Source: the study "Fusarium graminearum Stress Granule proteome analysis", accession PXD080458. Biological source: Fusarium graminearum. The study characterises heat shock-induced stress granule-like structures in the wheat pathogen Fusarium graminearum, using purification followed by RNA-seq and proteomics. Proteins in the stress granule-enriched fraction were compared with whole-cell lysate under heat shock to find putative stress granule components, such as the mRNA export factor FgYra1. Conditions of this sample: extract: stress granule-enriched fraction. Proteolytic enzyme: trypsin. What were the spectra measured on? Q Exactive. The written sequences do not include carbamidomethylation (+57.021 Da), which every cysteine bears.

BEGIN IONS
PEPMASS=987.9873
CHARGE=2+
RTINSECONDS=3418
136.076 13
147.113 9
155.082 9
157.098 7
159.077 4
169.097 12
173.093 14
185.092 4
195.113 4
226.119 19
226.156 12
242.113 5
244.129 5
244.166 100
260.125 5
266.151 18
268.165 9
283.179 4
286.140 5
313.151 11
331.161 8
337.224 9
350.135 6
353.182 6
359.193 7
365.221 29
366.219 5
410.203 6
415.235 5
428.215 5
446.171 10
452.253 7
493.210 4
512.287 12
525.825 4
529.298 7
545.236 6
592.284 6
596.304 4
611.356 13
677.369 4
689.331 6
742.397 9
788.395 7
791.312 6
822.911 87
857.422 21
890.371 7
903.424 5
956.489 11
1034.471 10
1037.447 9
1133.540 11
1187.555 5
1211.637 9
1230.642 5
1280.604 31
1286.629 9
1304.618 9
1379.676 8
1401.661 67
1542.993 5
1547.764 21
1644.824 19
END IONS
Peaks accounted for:
  147.113 y1
  155.082 b2-H2O
  157.098 int(SP-CO)
  159.077 int(AS)
  169.097 int(PA)
  173.093 b2
  185.092 int(SP)
  195.113 int(PP)
  226.119 b3-H2O
  226.156 y2-H2O
  242.113 int(TAS-H2O)
  244.129 b3
  244.166 y2
  260.125 int(TAS)
  266.151 int(PPA)
  268.165 int(PAV)
  286.140 int(AVD)
  313.151 b4-H2O
  331.161 b4
  353.182 int(ASPP)
  359.193 y3
  365.221 int(PPAV)
  410.203 b5-H2O
  415.235 int(PAVF)
  428.215 b5
  446.171 int(DVCA)
  493.210 int(FVMD)
  512.287 int(PPAVF)
  529.298 y5
  596.304 b7
  611.356 int(PPAVFV)
  677.369 b8-H2O
  689.331 y6
  788.395 y7
  822.911 y15(2+)
  857.422 y16-H2O(2+)
  903.424 y8
  1034.471 y9
  1133.540 y10
  1280.604 y11
  1379.676 y12
  1547.764 y14
  1644.824 y15
Peptide matches:
* ATASPPAVFVMDVCAVDPK - 99%
Theoretical neutral mass: 1973.9591 Da
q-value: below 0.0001
Species: Gibberella zeae
Neutral mass: 1973.960 Da